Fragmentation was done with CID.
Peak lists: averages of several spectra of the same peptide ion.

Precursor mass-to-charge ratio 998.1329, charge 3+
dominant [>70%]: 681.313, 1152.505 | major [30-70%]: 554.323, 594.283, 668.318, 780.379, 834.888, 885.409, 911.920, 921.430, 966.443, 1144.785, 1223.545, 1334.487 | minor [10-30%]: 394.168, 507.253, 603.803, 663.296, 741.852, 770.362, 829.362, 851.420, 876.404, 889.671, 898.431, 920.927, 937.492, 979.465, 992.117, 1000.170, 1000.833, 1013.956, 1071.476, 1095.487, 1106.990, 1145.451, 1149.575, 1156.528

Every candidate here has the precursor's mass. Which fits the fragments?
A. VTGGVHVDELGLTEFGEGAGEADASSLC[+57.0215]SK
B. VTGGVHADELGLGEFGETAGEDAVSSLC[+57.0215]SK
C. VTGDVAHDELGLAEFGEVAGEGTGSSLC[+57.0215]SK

VTGGVHADELGLGEFGETAGEDAVSSLC[+57.0215]SK (B). Per candidate, the matched b and y ions number 5 for A, 24 for B and 5 for C.

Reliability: very high, 99%
Annotation:
- y3, 394.17
- y4, 507.25
- y5, 594.28
- b13++, 603.80
- y6-H2O, 663.30
- b14++, 668.32
- y6, 681.31
- b15++, 741.85
- b16++, 770.36
- y7, 780.38
- y16++, 829.36
- b17++, 834.89
- y8, 851.42
- b18-H2O++, 876.40
- b18++, 885.41
- b19-H2O++, 911.92
- b19++, 920.93
- b19++ iso1, 921.43
- y9, 966.44
- b10, 979.47
- precursor-H2O+++, 992.12
- b21++, 1013.96
- b22++, 1071.48
- y10, 1095.49
- b23++, 1106.99
- b12, 1149.58
- y11, 1152.51
- b24++, 1156.53
- y12, 1223.55